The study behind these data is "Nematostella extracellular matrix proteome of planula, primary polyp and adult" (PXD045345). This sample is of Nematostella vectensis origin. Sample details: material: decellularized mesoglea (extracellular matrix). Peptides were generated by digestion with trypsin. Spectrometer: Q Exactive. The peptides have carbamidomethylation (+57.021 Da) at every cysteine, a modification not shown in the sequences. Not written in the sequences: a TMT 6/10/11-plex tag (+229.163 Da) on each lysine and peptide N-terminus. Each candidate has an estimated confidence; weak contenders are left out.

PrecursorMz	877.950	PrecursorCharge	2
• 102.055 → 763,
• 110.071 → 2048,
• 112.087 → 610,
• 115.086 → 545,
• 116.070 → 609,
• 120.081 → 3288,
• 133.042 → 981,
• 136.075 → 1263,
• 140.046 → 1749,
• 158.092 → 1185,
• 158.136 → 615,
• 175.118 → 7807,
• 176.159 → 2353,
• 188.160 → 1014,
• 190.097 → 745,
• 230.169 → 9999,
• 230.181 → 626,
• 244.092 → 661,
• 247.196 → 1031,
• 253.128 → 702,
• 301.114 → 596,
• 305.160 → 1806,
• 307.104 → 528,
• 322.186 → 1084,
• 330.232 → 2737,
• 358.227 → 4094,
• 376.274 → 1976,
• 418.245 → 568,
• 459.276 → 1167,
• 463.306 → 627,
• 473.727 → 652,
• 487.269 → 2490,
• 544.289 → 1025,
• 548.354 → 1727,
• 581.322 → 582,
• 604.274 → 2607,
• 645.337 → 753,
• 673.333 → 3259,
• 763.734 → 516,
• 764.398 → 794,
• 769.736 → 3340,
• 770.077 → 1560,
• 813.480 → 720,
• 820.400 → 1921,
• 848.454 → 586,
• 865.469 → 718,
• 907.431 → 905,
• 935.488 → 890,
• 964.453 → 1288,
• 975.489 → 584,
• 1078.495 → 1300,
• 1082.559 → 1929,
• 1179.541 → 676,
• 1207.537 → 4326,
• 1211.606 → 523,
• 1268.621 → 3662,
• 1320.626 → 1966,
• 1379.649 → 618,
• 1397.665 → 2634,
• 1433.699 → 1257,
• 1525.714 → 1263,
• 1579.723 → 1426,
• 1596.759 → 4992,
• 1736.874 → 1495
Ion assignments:
- y1 +R, 175.118
- y2 +F, 322.186
- y4 +LL, 548.354
- y7 +GNE, 848.454
- y8 +S, 935.488
- y9 +F, 1082.559
- y10 +E, 1211.606
- y11 +G, 1268.621
- y12 +E, 1397.665
- b1 +Q, 358.227
- b2 +E, 487.269
- b3 +G, 544.289
- b4 +E, 673.333
- b5 +F, 820.400
- b6 +S, 907.431
- b7 +G, 964.453
- b8 +N, 1078.495
- b9 +E, 1207.537
- b10 +L, 1320.626
- b11 +L, 1433.699
- y1-NH3, 158.092
- y2-NH3, 305.160
- y3-NH3, 418.245
- y12-H2O, 1379.649
- a1, 330.232
- a2, 459.276
- a4, 645.337
- a9, 1179.541
- internal-NE, 244.092
- internal-GNE, 301.114
- immonium E, 102.055
- immonium R-NH3, 112.087
- immonium F, 120.081
- cleaved tag, 230.169
Interpretation: QEGEFSGNELLFR (0.99)
Elemental formula: C75[13C]4H120N19[15N]O25 | Calculated mass: 1753.8838 Da | Matched intensity: 64% | Backbone bonds with an ion: 12 of 12 | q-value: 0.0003 | Protein: MORN repeat-containing protein 4 (NEMVEDRAFT_v1g234654, A7RYL4) | Species: Nematostella vectensis | Precursor neutral mass: 1753.885 Da | Stretches of unproven order: none